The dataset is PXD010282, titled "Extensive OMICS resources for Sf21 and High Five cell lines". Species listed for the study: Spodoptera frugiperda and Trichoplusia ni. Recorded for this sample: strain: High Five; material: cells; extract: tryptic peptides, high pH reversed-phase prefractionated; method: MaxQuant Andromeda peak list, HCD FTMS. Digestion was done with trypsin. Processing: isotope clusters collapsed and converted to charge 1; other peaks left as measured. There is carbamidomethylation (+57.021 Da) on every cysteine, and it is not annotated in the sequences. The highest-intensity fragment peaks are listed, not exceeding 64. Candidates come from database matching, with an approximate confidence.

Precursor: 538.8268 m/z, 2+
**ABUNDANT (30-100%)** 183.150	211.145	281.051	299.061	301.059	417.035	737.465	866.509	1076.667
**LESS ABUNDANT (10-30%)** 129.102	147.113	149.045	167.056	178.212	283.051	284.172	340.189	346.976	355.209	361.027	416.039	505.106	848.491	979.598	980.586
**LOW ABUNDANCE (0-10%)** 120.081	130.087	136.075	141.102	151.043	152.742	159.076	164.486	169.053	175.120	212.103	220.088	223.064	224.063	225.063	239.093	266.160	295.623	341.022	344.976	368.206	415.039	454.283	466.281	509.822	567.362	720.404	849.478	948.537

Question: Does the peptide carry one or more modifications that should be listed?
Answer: No, nothing to report.

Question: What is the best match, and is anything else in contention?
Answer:
* PLEGLLVAHK 99%

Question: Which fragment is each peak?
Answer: 147.113 (y(1) +K), 284.172 (y(2) +H), 355.209 (y(3) +A), 454.283 (y(4) +V), 567.362 (y(5) +L), 737.465 (y(7) +GL), 866.509 (y(8) +E), 979.598 (y(9) +L), 211.145 (b(2) +PL), 340.189 (b(3) +E), 129.102 (y(1)-H2O), 130.087 (y(1)-NH3), 266.160 (y(2)-H2O), 848.491 (y(8)-H2O), 849.478 (y(8)-NH3), 183.150 (a(2))

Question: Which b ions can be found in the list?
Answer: b2 and b3.

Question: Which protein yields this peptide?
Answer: H/ACA ribonucleoprotein complex subunit 4 (LOC118278586, A0A2H1VJ55, Spodoptera frugiperda), residues 287 to 296; number of other genes with the same peptide: 1.

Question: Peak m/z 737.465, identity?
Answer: The peak at m/z 737.465 is y(7): the last 7 residues (GLLVAHK), charge 1+.

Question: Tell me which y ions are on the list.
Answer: y1, y2, y3, y4, y5, y7, y8 and y9.